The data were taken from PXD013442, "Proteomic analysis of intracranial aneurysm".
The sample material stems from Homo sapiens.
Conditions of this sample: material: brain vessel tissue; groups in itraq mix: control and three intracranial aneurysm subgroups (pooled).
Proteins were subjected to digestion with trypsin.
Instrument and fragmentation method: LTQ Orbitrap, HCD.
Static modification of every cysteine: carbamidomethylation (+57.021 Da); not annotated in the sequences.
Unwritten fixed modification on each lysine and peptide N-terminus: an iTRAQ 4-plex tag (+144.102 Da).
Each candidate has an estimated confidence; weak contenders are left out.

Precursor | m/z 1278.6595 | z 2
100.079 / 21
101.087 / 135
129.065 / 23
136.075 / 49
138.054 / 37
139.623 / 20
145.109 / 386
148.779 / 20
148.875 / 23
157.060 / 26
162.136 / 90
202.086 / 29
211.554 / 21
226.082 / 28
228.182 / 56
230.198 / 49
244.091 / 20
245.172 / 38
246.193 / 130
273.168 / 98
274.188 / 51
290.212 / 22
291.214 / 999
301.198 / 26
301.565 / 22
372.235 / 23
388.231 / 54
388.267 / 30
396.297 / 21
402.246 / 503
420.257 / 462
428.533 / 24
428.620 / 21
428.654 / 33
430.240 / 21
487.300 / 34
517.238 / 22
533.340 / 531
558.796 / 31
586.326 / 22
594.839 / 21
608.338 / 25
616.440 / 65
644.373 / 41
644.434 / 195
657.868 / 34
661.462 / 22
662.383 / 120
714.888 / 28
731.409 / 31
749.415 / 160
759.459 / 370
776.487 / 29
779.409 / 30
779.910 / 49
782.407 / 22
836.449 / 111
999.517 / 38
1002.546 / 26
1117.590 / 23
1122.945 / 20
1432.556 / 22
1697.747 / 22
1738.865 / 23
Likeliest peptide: QVKDNENVVNEYSSELEK
Reliability: 99%
Mods: only the fixed ones; Elemental formula: C101[13C]9H178N27[15N]3O39; Calculated mass: 2555.3080 Da; Mass error: -1.4 ppm; Explained intensity: 79%; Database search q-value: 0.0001; Taxon: Homo sapiens; Order not fixed by the main ion series: N5-E6, N7-V9
Matched peaks:
| m/z | ion |
|---|---|
| 136.075 | imm. Y |
| 145.109 | whole tag |
| 226.082 | int(NE-H2O) |
| 244.091 | int(NE) |
| 245.172 | a1 |
| 273.168 | b1 |
| 274.188 | y1-NH3 |
| 291.214 | y1 |
| 372.235 | b2 |
| 388.231 | int(KD) |
| 402.246 | y2-H2O |
| 420.257 | y2 |
| 487.300 | int(VKD) |
| 533.340 | y3 |
| 616.440 | a3 |
| 644.373 | y4-H2O |
| 644.434 | b3 |
| 657.868 | b9++ |
| 662.383 | y4 |
| 714.888 | b10++ |
| 731.409 | y5-H2O |
| 749.415 | y5 |
| 759.459 | b4 |
| 779.409 | b11++ |
| 779.910 | b11++ isotope |
| 836.449 | y6 |
| 999.517 | y7 |
| 1002.546 | b6 |